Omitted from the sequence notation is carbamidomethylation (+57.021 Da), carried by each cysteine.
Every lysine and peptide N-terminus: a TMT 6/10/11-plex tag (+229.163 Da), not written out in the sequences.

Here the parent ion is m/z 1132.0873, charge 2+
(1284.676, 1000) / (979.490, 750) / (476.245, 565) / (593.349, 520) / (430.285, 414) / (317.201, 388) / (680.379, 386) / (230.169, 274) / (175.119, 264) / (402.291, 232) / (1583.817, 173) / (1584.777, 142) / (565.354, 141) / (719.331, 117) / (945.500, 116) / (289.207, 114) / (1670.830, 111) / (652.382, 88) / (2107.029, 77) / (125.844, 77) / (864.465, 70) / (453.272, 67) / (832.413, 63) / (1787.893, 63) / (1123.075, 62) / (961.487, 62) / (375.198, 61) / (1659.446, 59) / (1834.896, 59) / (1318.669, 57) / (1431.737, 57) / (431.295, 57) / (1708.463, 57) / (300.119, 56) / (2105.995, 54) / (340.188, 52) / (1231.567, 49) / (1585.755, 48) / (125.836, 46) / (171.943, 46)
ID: SLYSPSDPLELLGADTAER (prob. 0.99)
Modifications: only the fixed ones | Formula: C96[13C]4H160N23[15N]O35 | Error: +0.8 ppm | Explained intensity: 85% | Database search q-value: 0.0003 | Taxon: Gallus gallus | Measured neutral mass: 2262.160 Da | Residues the ladder does not order: P5-S6, P8-E10, G13-D15, A17-E18
Fragment assignments:
(1284.676, 1000) [y12] / (979.490, 750) [b7] / (476.245, 565) [y4] / (593.349, 520) [b3] / (430.285, 414) [b2] / (317.201, 388) [b1] / (680.379, 386) [b4] / (230.169, 274) [cleaved tag] / (175.119, 264) [y1] / (402.291, 232) [a2] / (1583.817, 173) [n/a] / (1584.777, 142) [n/a] / (565.354, 141) [a3] / (719.331, 117) [y7] / (945.500, 116) [y9] / (289.207, 114) [a1] / (1670.830, 111) [y16] / (652.382, 88) [a4] / (2107.029, 77) [n/a] / (125.844, 77) [n/a] / (864.465, 70) [b6] / (453.272, 67) [int(PLEL)] / (832.413, 63) [y8] / (1787.893, 63) [n/a] / (1123.075, 62) [precursor-H2O++] / (961.487, 62) [b7-H2O] / (375.198, 61) [y3] / (1659.446, 59) [n/a] / (1834.896, 59) [n/a] / (1318.669, 57) [b10] / (1431.737, 57) [n/a] / (431.295, 57) [n/a] / (1708.463, 57) [n/a] / (300.119, 56) [int(PSD)] / (2105.995, 54) [n/a] / (340.188, 52) [int(PLE)] / (1231.567, 49) [n/a] / (1585.755, 48) [n/a] / (125.836, 46) [n/a] / (171.943, 46) [n/a]

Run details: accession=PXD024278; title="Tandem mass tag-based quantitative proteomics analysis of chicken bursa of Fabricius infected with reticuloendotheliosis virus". The sample was sourced from Gallus gallus. Sample conditions: strain: specific-pathogen-free chicken; material: bursa of Fabricius; fraction: 8. The peptides result from digestion with trypsin. The measurements used Q Exactive Plus as the mass spectrometer and HCD for fragmentation.